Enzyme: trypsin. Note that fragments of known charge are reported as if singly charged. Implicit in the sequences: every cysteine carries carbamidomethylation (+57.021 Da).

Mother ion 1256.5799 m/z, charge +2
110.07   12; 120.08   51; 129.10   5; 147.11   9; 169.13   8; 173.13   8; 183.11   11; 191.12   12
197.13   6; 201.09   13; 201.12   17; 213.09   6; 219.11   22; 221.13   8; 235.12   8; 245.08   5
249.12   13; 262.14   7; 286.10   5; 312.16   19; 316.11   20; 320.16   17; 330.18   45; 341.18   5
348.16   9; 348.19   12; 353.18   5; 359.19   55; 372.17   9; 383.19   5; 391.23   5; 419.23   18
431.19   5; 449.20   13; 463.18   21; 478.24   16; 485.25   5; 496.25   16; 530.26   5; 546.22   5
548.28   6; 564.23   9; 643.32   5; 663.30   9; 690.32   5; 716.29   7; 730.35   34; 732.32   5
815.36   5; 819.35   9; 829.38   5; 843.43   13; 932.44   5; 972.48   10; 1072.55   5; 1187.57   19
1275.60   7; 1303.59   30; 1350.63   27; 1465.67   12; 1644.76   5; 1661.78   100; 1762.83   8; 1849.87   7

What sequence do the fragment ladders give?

The uncharged mass of the precursor at m/z 1256.5799 (2+) is 2511.145 Da.

Starting from water plus a proton (19.018), the y series reads from the C-terminus:
y1 147.11: +128.09 = K
y2 262.14: +115.03 = D
y3 359.19: +97.05 = P
y4 496.25: +137.06 = H
y5 643.32: +147.07 = F
y6 730.35: +87.03 = S
y7 843.43: +113.08 = L/I
y8 972.48: +129.05 = E
y10 1187.57: +215.09 = a gap (could be N + T, or Q + S, in either order)
y11 1350.63: +163.06 = Y
y12 1465.67: +115.04 = D
y14 1661.78: +196.11 = a gap (could be P + V, in either order)
y15 1762.83: +101.05 = T
y16 1849.87: +87.04 = S
What is left from the last y ion to MH+: 662.28 = a gap, not read here

Here is the b series, read from the N-terminus and starting from a proton (1.007):
b2 201.12: +200.11 = a gap (could be L/I + S, or T + V, in either order)
b3 348.19: +147.07 = F
b4 419.23: +71.04 = A
b5 548.28: +129.05 = E
b6 663.30: +115.02 = D

Sequence with mass gaps: {200.11}FAEDST{196.11}DY{215.09}ELSFHPDK. Leu and Ile weigh the same, so both are written L.

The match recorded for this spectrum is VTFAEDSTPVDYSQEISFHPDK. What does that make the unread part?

VT accounts for the 200.11 gap (calc. 200.116).
PV accounts for the 196.11 gap (calc. 196.121).
SQ accounts for the 215.09 gap (calc. 215.091).
Whole peptide: calculated 2511.144 Da, measured 2511.145.

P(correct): 99%
Peak identities: 110.07 (Imm-H) | 120.08 (Imm-F) | 129.10 (y1-H2O) | 147.11 (y1) | 169.13 (int(PV-CO)) | 173.13 (a2) | 183.11 (b2-H2O) | 191.12 (int(FA-CO)) | 197.13 (int(PV)) | 201.09 (int(AE)) | 201.12 (b2) | 213.09 (int(PD)) | 219.11 (int(FA)) | 221.13 (int(TF-CO)) | 235.12 (int(HP)) | 245.08 (int(ED)) | 249.12 (int(TF)) | 262.14 (y2) | 312.16 (int(PVD)) | 316.11 (int(AED)) | 320.16 (int(TFA)) | 330.18 (b3-H2O) | 341.18 (y3-H2O) | 348.16 (int(FAE)) | 348.19 (b3) | 359.19 (y3) | 372.17 (int(SFH)) | 391.23 (a4) | 419.23 (b4) | 449.20 (int(TFAE)) | 463.18 (int(FAED)) | 478.24 (y4-H2O) | 485.25 (int(ISFH)) | 496.25 (y4) | 530.26 (b5-H2O) | 548.28 (b5) | 643.32 (y5) | 663.30 (b6) | 730.35 (y6) | 732.32 (b7-H2O) | 843.43 (y7) | 972.48 (y8) | 1187.57 (y10) | 1350.63 (y11) | 1465.67 (y12) | 1644.76 (y14-NH3) | 1661.78 (y14) | 1762.83 (y15) | 1849.87 (y16)